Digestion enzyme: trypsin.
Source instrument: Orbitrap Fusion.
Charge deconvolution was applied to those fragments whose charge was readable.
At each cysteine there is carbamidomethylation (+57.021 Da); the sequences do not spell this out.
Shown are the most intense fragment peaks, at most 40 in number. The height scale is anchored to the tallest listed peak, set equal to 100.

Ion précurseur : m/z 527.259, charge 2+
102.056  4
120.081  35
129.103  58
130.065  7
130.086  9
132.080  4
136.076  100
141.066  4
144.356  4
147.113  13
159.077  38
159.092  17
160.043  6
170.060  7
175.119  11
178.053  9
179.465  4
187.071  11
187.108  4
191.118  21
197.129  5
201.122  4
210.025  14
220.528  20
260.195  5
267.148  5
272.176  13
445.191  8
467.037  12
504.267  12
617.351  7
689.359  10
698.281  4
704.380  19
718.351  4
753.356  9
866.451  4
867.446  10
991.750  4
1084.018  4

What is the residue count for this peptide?
The peptide is 9 residues long.

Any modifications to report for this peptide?
No modification to report.

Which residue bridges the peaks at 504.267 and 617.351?
The residue matching the gap of 113.084 is leucine or isoleucine (L/I), residue mass 113.084.

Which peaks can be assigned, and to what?
147.113,y1 +K
260.195,y2 +L
504.267,y4 +DE
617.351,y5 +I
704.380,y6 +S
867.446,y7 +Y
187.071,b2 +DA
129.103,y1-18
130.086,y1-17
159.077,a2
201.122,int(SI)
445.191,int(SIDE)
102.056,Imm-E
136.076,Imm-Y

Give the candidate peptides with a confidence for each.
DAYSIDELK
P(correct): 99%

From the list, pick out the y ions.
y1, y2, y4, y5, y6 and y7.

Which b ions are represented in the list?
b2.